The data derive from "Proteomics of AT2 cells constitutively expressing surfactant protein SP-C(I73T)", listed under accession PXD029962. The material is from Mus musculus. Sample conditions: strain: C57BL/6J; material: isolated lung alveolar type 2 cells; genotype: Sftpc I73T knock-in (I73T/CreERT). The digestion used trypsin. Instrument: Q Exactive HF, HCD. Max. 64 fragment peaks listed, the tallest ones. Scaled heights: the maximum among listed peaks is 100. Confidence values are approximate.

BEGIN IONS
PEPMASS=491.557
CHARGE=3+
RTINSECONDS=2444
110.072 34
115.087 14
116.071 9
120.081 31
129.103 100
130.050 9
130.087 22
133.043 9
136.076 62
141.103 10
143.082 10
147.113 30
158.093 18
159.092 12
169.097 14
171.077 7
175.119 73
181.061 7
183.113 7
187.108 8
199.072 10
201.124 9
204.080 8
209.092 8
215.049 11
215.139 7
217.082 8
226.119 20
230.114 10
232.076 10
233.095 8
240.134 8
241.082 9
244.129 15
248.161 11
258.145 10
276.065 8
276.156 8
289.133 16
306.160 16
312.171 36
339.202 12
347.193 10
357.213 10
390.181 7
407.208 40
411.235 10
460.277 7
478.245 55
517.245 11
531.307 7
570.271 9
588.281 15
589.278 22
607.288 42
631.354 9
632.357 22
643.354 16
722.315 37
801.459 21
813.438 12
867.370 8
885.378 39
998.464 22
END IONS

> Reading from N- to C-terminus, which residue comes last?
Arginine, R.

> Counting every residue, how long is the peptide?
12 residues in total.

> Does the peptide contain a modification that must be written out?
Yes, specifically carbamidomethylation on C2.

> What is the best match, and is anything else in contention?
1) AC(cam)DKLYDEATMR (0.99)

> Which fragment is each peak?
133.043 -> C(cam) immonium, 136.076 -> Y immonium, 158.093 -> y1-NH3, 175.119 -> y1, 204.080 -> a2, 232.076 -> b2, 233.095 -> int. TM, 244.129 -> int. DK, 276.065 -> int. C(cam)D, 289.133 -> y2-NH3, 306.160 -> y2, 357.213 -> int. DKL, 390.181 -> y3-NH3, 407.208 -> y3, 478.245 -> y4, 517.245 -> int. C(cam)DKL, 570.271 -> b5-H2O, 588.281 -> b5, 589.278 -> y5-H2O, 607.288 -> y5, 722.315 -> y6, 867.370 -> y7-H2O, 885.378 -> y7, 998.464 -> y8

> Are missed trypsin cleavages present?
The sequence shows 1: after K4.

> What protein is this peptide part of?
Nesprin-2 (Syne2, Q6ZWQ0), residues 5267 to 5278.

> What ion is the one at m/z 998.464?
The peak at m/z 998.464 is assigned to y8, which represents the last 8 residues (LYDEATMR), charge 1+.

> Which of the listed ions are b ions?
b2 and b5.